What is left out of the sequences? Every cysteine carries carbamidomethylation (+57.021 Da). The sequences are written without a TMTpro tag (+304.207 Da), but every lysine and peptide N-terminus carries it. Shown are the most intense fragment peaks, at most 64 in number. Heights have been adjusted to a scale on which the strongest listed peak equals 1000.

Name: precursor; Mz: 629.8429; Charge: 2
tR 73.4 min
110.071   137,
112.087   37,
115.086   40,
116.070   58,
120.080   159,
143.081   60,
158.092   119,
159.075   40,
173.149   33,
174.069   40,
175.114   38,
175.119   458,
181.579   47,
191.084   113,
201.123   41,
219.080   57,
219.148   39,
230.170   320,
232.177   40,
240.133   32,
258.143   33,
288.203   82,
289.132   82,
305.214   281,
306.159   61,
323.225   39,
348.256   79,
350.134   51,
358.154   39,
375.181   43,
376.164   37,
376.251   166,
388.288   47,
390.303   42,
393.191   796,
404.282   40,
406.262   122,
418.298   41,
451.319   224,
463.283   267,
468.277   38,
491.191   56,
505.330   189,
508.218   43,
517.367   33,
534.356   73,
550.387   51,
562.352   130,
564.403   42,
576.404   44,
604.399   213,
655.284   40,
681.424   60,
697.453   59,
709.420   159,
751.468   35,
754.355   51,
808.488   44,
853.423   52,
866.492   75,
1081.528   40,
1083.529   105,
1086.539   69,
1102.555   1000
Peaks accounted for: 112.087 is imm. R-17 | 120.080 is imm. F | 158.092 is y1-17 | 175.119 is y1 | 289.132 is y2-17 | 305.214 is cleaved tag | 306.159 is y2 | 350.134 is internal-FDS | 375.181 is y3-18 | 376.164 is y3-17 | 393.191 is y3 | 406.262 is b1 | 491.191 is y4-17 | 505.330 is b2 | 508.218 is y4 | 576.404 is a3 | 604.399 is b3 | 655.284 is y5 | 751.468 is b4 | 754.355 is y6 | 853.423 is y7 | 866.492 is b5
Interpretation: TVVFDSMR - secure
Chemical formula: C49[13C]7H92N12[15N]2O16S | Explained intensity: 42% | Backbone bonds with an ion: 7 of 7 | Neutral mass: 1257.671 Da

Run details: In terms of species, the sample is from Mus musculus. Conditions of this sample: material: chondrocytes; extract: total protein (unenriched); fraction: 08. The sample was digested using trypsin. Spectra from Orbitrap Fusion Lumos.